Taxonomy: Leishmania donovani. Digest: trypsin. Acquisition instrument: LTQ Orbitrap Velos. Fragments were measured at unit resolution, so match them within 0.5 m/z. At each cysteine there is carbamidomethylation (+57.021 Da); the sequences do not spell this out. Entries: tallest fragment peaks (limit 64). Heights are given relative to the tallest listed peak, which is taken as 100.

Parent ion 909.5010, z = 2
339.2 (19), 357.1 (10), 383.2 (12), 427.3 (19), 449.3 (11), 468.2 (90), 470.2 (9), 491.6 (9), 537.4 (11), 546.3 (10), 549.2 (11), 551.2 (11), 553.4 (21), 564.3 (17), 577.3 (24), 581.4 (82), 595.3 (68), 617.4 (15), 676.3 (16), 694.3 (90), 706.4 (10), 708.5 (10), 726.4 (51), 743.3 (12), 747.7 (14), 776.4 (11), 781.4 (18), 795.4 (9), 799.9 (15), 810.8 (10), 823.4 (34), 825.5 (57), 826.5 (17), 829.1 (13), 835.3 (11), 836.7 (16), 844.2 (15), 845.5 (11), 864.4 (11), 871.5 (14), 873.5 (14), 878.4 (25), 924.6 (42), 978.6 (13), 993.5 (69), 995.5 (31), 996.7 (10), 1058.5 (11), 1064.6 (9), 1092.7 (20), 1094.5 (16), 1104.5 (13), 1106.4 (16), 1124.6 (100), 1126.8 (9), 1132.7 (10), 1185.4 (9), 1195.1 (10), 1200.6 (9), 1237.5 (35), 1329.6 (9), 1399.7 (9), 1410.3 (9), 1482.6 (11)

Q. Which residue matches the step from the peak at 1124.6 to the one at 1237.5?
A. Measured gap 112.9 versus residue mass 113.1: a match to leucine or isoleucine (L/I).

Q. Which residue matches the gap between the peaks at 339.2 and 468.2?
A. They sit 129.0 apart, and that matches glutamate (E) (residue mass 129.0).

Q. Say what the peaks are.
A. 595.3 -> y(5), 726.4 -> y(6), 825.5 -> y(7), 924.6 -> y(8), 995.5 -> y(9), 1124.6 -> y(10), 1237.5 -> y(11), 339.2 -> b(3), 468.2 -> b(4), 581.4 -> b(5), 694.3 -> b(6), 823.4 -> b(7), 993.5 -> b(9), 1092.7 -> b(10), 577.3 -> y(5)-18, 564.3 -> b(5)-17, 553.4 -> a(5), 795.4 -> a(7), 1064.6 -> a(10), 826.5 -> y(7) isotope, 996.7 -> y(9) isotope

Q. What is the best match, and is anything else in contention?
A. (-17.03)-QINELIEAVVMPITHK
Confidence: confident

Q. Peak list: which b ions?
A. b3, b4, b5, b6, b7, b9 and b10.

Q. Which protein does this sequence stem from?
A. 26S proteasome subunit P45 family protein (CGC20_16560, A0A504XA60), residues 199 to 214 (shared; other genes: 1).

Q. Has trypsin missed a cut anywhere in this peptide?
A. No site was missed.